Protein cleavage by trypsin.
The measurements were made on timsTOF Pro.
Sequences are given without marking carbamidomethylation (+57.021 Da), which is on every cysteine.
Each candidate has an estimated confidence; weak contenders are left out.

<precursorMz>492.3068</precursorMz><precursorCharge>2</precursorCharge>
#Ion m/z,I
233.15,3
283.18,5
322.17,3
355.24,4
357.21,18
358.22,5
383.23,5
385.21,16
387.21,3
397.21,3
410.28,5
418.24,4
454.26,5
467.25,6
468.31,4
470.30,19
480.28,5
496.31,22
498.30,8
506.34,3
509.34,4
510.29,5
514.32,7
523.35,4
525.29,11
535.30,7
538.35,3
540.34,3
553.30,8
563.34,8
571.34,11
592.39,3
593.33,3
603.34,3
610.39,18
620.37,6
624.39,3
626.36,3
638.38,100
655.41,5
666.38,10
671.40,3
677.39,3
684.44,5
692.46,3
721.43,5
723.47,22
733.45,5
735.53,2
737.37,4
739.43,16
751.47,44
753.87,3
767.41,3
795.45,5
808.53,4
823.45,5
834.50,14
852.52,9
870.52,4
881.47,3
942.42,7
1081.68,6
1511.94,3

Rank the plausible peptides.
LKDLPAITL 0.99

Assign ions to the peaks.
233.15 y2 +TL, 514.32 y5 +PAI, 870.52 y8 +KDL, 357.21 b3 +LKD, 470.30 b4 +L, 638.38 b6 +PA, 751.47 b7 +I, 852.52 b8 +T, 496.31 y5-H2O, 620.37 b6-H2O, 733.45 b7-H2O, 834.50 b8-H2O, 418.24 b8-NH3++, 610.39 a6, 723.47 a7, 383.23 internal-PAIT, 397.21 internal-DLPA, 454.26 internal-KDLP

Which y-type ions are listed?
y2, y5 and y8.

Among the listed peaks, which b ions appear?
b3, b4, b6, b7 and b8.

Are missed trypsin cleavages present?
Yes: after K2 (1 in all).

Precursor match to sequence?
With a calculated m/z of 492.3104, the error comes to -7.3 ppm.